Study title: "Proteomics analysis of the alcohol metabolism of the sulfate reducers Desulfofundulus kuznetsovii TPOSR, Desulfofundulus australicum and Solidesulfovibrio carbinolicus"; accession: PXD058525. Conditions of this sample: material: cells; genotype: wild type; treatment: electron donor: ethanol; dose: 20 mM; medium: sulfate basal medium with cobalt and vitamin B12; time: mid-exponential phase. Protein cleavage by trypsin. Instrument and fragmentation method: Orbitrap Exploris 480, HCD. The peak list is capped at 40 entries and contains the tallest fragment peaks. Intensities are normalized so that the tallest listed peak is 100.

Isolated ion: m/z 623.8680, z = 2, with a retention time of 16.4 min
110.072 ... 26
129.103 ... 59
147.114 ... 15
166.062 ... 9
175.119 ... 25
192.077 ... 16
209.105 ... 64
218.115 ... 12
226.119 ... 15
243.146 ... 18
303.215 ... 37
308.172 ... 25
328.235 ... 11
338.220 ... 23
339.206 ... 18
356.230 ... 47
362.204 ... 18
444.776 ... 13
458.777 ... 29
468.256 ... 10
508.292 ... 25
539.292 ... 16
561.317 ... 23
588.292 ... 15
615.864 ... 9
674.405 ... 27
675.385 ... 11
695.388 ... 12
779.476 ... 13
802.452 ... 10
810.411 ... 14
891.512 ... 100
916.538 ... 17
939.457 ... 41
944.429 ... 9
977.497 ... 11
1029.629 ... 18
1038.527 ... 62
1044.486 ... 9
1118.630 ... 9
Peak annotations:
| m/z | ion |
|---|---|
| 891.51 | y9+ |
| 209.11 | internal AH |
| 356.23 | b3+ |
| 458.78 | b9++ |
| 110.07 | immonium H |
| 308.17 | internal VAH |
| 338.22 | b3-H2O+ |
| 561.32 | internal PVGVAH |
| 243.15 | b2+ |
| 1029.63 | b10+ |
| 339.21 | b3-NH3+ |
| 916.54 | b9+ |
| 539.29 | y5+ |
| 226.12 | b2-NH3+ |
| 779.48 | b8+ |
| 218.12 | y2+ |
| 695.39 | y7+ |
| 328.24 | a3+ |
| 468.26 | y4+ |
| 1118.63 | y11+ |
Putative IDs:
  KNIPVGVAHIQA, high
Chemical formula: C56H95N17O15
Theoretical neutral mass: 1245.7194 Da
From protein: Small ribosomal subunit protein uS11 (rpsK, A0A4P6I3G5)
Position in protein: 13-24
Peptide ends: one end was not made by the enzyme